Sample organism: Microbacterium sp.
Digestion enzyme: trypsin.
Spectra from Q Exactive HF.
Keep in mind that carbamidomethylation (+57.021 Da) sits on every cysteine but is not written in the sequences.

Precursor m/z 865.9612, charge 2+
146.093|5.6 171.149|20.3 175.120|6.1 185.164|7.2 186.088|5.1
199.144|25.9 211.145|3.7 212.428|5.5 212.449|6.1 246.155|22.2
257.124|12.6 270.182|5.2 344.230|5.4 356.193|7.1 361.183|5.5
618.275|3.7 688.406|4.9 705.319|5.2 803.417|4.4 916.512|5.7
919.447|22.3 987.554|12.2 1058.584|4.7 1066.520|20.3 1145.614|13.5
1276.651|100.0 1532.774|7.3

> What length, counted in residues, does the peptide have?
Peptide length = 17 residues.

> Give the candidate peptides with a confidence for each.
VVAGQPLFTLSAADDAR (0.99)

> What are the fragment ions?
171.15 is a2+; 175.12 is y1+; 186.09 is GQ internal; 199.14 is b2+; 211.15 is PL internal; 246.16 is y2+; 257.12 is AGQ internal; 270.18 is b3+; 356.19 is VAGQ internal; 361.18 is y3+; 618.28 is y6+; 705.32 is y7+; 919.45 is y9+; 1066.52 is y10+; 1276.65 is y12+; 1532.77 is y15+

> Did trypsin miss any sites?
The peptide contains none.

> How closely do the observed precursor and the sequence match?
Computed m/z 865.9572, giving +4.6 ppm error.

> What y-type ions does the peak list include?
y1, y2, y3, y6, y7, y9, y10, y12 and y15.

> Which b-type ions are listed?
b2 and b3.